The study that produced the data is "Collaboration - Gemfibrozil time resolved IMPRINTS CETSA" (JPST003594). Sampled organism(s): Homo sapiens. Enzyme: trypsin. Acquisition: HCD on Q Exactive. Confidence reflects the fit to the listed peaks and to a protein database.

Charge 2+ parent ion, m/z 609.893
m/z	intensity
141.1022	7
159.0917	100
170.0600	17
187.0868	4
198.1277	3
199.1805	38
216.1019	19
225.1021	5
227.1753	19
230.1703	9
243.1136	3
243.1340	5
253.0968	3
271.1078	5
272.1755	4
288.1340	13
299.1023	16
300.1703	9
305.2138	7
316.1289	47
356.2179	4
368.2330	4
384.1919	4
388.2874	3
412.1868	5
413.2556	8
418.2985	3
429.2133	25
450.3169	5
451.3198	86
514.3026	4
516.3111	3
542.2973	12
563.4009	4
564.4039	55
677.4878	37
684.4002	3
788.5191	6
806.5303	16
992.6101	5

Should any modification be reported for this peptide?
Yes, it is modified: a TMTpro tag on K7.

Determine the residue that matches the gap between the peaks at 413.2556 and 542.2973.
The separation is 129.0417, consistent with glutamate (E) at residue mass 129.0426.

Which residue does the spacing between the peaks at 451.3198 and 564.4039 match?
The gap comes to 113.0841. The residue that fits is leucine or isoleucine (L/I), residue mass 113.0841.

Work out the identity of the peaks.
y1 +K[TMTpro] 451.32; y2 +I 564.40; y3 +L 677.49; y4 +E 806.53; y5 +W 992.61; b2 +II 227.18; b3 +W 413.26; b4 +E 542.30; y4-H2O 788.52; a2 199.18; a4 514.30; int(EL) 243.13; int(IW-CO) 272.18; int(WE-CO) 288.13; int(IW) 300.17; int(WE) 316.13; int(ELI) 356.22; int(IWE) 429.21; imm(W) 159.09; intact tag 305.21

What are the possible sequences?
IIWELIK[TMTpro]
Conf.: 98%
Other candidates: none in contention

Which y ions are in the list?
y1, y2, y3, y4 and y5.